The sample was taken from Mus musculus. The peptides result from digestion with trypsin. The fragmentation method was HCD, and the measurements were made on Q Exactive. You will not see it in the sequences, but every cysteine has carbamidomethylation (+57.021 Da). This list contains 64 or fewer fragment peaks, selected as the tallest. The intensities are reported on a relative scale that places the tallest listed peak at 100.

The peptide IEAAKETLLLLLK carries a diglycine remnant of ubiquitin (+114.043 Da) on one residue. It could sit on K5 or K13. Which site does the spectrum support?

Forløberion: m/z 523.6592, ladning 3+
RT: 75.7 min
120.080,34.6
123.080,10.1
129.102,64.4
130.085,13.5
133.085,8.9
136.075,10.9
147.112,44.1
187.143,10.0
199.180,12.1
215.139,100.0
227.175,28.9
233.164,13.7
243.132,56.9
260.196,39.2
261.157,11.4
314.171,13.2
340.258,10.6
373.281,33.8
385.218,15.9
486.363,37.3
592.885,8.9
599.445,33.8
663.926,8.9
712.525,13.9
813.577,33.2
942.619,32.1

For y1+ at 147.112, y2+ at 260.196 and y4+ at 486.363, K5 gives a match and placement on K13 gives none. The position is K5, as in IEAAK(gg)ETLLLLLK.

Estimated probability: 0.99
Assigned peaks: 129.102 -> y1-H2O+, 130.085 -> y1-NH3+, 147.112 -> y1+, 187.143 -> y3++, 199.180 -> LL-CO internal, 215.139 -> a2+, 227.175 -> LL internal, 243.132 -> b2+, 260.196 -> y2+, 314.171 -> b3+, 340.258 -> LLL internal, 373.281 -> y3+, 385.218 -> AAK(gg) internal, 486.363 -> y4+, 592.885 -> y9++, 599.445 -> y5+, 663.926 -> y11++, 712.525 -> y6+, 813.577 -> y7+, 942.619 -> y8+